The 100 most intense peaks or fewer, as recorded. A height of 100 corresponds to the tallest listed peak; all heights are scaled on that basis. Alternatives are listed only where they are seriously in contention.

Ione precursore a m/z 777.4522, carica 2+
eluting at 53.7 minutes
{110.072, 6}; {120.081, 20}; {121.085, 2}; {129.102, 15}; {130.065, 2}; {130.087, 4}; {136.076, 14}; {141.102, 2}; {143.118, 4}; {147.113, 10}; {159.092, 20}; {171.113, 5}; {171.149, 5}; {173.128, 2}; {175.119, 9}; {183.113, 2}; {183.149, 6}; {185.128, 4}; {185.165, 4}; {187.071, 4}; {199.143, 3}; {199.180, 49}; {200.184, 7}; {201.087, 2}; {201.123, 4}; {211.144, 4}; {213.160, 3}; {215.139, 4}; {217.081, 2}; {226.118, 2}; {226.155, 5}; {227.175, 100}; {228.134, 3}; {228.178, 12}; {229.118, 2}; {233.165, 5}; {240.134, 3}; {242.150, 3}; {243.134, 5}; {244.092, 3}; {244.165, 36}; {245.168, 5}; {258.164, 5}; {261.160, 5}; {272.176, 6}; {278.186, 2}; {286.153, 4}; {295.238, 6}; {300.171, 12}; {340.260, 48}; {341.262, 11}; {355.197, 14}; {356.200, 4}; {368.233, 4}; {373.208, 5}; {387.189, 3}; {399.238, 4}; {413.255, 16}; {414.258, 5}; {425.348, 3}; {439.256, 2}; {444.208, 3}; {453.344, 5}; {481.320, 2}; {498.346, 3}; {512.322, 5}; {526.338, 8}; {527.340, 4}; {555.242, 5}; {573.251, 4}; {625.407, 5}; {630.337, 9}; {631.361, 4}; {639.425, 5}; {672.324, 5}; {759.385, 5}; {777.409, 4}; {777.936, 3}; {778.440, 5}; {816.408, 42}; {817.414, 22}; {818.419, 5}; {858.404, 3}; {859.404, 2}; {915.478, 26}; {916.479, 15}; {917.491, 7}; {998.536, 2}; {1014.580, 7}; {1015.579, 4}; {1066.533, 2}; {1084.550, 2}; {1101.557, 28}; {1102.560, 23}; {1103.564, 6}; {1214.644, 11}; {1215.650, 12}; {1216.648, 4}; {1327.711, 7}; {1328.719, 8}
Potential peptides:
1. ILLLWVGEGSIEPK 99%
PTMs: none
Formula: C74H120N16O20
Monoisotopic mass: 1552.8865 Da
Precursor mass error: +2.2 ppm
Intensity explained: 74%
Bond coverage: 9 of 13
Residues whose order the peaks leave open: E8-I11
Peak labels: y1-H2O 129.102 | y1-NH3 130.087 | y1 147.113 | W immonium 159.092 | int(SI-CO) 173.128 | int(SI-H2O) 183.113 | int(GE) 187.071 | a2 199.180 | a2 isotope 200.184 | int(SI) 201.123 | int(IE-CO) 215.139 | y2-H2O 226.155 | b2 227.175 | b2 isotope 228.178 | int(IE) 243.134 | int(GEG) 244.092 | y2 244.165 | y2 isotope 245.168 | int(LW-CO) 272.176 | int(WV) 286.153 | int(LW) 300.171 | b3 340.260 | b3 isotope 341.262 | y3-H2O 355.197 | y3-H2O isotope 356.200 | y3 373.208 | int(EGSI) 387.189 | int(LWV) 399.238 | int(LLW) 413.255 | int(LLW) isotope 414.258 | a4 425.348 | b4 453.344 | int(LLWV) 512.322 | int(LLLW) 526.338 | int(LLLW) isotope 527.340 | b5 639.425 | y7 759.385 | y8 816.408 | y8 isotope 817.414 | y8 2nd isotope 818.419 | y9 915.478 | y9 isotope 916.479 | y9 2nd isotope 917.491 | y10 1101.557 | y10 isotope 1102.560 | y10 2nd isotope 1103.564 | y11 1214.644 | y11 isotope 1215.650 | y11 2nd isotope 1216.648

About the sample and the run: The protein sample was treated with trypsin for digestion. The peptides were measured on Q Exactive.